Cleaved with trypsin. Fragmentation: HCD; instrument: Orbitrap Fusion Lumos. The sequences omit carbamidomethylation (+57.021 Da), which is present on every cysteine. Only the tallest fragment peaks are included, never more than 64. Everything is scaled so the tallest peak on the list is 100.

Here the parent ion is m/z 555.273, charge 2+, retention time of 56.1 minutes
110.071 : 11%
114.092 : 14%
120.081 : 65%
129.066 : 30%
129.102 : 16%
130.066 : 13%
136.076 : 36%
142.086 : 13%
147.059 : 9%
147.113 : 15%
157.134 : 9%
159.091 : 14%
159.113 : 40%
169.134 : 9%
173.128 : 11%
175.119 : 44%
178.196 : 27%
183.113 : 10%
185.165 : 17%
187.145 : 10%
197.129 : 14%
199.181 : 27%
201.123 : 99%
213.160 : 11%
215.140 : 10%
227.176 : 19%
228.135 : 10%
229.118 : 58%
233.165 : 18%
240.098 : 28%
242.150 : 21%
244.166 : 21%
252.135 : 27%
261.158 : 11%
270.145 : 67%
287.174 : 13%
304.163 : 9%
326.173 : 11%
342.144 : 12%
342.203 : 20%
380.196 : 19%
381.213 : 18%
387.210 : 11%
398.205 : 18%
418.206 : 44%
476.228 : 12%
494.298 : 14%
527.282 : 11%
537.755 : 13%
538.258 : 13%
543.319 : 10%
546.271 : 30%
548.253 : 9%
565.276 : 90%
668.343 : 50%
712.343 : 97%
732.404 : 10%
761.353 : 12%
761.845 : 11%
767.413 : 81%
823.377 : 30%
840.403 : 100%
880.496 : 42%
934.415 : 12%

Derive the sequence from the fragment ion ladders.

The precursor m/z of 555.273 at charge 2+ translates to a neutral mass of 1108.531 Da.

Start at 19.018 (water plus a proton) and follow the y series from the C-terminus:
y1 175.119: +156.101 = R
y2 304.163: +129.044 = E
y3 418.206: +114.043 = N
y4 565.276: +147.070 = F
y5 712.343: +147.067 = F
y6 840.403: +128.060 = Q
From the last y ion to the whole peptide (MH+): 269.14 = unidentified residues

The b series is read from the N-terminus and starts from a proton (1.007):
b1 142.086: +141.079 = L/I with the terminal +27.99
b2 270.145: +128.059 = Q
b3 398.205: +128.060 = Q

Match = [Formyl]-LQQFFNER, mass (calc.) = 1108.530 Da. Note that the steps do not separate L from I.

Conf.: 90%
Interpreted peaks:
y_1	175.119
y_2	304.163
y_3	418.206
y_4	565.276
y_5	712.343
y_6	840.403
b_1	142.086
b_2	270.145
b_3	398.205
y_4-NH3	548.253
y_6-NH3	823.377
b_2-H2O	252.135
b_3-H2O	380.196
a_1	114.092
a_2	242.150
precursor-H2O²⁺	546.271
imm. F	120.081